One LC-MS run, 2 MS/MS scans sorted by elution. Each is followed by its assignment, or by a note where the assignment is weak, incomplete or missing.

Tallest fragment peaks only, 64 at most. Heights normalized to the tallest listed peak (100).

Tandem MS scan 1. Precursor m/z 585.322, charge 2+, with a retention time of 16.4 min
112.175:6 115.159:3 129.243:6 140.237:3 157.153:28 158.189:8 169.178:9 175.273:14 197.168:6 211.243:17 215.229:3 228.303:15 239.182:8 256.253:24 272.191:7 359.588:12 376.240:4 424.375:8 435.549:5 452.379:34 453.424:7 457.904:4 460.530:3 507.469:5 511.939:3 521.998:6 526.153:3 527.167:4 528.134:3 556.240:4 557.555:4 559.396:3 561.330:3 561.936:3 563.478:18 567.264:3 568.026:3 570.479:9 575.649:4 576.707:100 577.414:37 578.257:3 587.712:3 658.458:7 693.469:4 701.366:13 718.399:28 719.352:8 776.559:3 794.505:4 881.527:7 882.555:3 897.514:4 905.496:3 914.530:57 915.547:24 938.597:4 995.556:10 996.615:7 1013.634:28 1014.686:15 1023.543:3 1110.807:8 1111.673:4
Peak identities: none made
Assignment: RVPVPGSTSGGR [tentative, 60%]
Measured neutral mass: 1168.629 Da

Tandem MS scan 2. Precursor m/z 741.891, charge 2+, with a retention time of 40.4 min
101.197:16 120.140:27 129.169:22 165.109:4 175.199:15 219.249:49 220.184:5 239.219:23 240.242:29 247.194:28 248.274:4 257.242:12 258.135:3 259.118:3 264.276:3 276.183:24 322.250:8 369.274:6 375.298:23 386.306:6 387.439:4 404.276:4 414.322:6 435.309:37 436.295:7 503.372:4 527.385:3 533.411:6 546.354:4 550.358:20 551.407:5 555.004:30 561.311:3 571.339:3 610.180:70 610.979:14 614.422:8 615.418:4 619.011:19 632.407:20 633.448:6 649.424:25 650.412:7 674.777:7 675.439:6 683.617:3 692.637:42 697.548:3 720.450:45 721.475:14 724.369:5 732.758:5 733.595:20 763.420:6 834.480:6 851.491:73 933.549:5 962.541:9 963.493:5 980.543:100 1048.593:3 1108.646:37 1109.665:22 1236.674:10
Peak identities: none made
Assignment: VFQKEMAVDLFR [tentative, 60%]
Measured neutral mass: 1481.767 Da

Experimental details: Recorded for this sample: run type: standard. Fragmentation mode: HCD. No biological sample was used; the peptides were synthesised.